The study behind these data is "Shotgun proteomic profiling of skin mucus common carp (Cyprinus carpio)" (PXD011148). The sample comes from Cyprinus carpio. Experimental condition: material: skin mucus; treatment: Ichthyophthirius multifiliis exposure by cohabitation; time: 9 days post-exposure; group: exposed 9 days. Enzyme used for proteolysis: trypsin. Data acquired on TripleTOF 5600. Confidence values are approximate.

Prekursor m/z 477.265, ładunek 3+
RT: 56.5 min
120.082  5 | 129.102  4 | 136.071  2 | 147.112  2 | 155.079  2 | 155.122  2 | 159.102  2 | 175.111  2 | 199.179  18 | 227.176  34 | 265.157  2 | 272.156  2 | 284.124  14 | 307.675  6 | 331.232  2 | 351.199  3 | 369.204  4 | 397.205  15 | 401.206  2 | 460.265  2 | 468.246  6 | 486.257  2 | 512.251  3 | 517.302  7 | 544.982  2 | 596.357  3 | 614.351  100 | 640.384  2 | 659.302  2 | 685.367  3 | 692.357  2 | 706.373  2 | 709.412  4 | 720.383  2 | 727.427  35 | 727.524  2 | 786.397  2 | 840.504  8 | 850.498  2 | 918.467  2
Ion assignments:
129.10,y1-H2O
147.11,y1
175.11,a2
272.16,y5 2+
307.68,y6 2+
397.21,EGIP internal
614.35,y6
Rank 1: TTGSKRGQAEGIPK
Probability: 35%
Measured neutral mass: 1428.773 Da